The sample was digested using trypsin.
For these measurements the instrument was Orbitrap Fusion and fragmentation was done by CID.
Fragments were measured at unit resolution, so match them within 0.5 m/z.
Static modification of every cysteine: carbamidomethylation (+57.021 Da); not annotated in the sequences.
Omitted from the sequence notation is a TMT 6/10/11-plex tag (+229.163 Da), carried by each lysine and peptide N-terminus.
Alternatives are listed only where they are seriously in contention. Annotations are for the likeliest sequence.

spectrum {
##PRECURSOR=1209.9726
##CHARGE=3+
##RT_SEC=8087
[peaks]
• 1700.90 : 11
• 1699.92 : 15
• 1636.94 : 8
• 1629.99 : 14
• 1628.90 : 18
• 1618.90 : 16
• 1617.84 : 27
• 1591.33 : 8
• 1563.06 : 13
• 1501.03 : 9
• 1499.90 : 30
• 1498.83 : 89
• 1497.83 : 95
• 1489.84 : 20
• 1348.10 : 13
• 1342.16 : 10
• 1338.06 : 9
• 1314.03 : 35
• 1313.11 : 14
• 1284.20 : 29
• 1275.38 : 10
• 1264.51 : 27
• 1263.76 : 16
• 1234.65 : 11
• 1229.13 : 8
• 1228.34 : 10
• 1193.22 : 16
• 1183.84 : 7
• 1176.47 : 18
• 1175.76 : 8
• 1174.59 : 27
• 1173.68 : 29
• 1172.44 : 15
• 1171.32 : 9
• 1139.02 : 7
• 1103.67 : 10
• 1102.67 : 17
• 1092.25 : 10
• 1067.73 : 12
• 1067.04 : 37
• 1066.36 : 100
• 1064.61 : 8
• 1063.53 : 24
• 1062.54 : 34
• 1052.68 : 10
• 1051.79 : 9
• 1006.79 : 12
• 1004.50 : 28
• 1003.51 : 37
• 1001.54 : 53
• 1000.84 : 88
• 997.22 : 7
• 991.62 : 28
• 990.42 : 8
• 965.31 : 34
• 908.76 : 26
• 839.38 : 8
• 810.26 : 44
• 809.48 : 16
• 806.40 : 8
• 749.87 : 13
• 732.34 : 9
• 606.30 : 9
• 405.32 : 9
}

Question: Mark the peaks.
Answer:
405.32 y3 +TER
1003.51 y9
1102.67 y10 +V
1173.68 y11 +A
1497.83 y14 +PNI
1628.90 y15 +M
1699.92 y16 +A
991.62 b6
1062.54 b7 +A
1489.84 b12
1617.84 b13 +Q
809.48 b13++
908.76 b15++ +PT
965.31 b16++ +L
1000.84 b17++ +A
1066.36 b18++ +M
1228.34 b21++ +PNI
1263.76 b22++ +A
1313.11 b23++ +V
1342.16 b24++ +G
1563.06 b28++
997.22 y19-H2O++
1139.02 y22-H2O++
1004.50 y9 isotope
1063.53 b7 isotope
1103.67 y10 isotope
1498.83 y14 isotope
1618.90 b13 isotope
1629.99 y15 isotope
1700.90 y16 isotope

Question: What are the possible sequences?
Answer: ERESFLAPSSGVQPTLAMPNIAVGQNVTVTER, probability 99%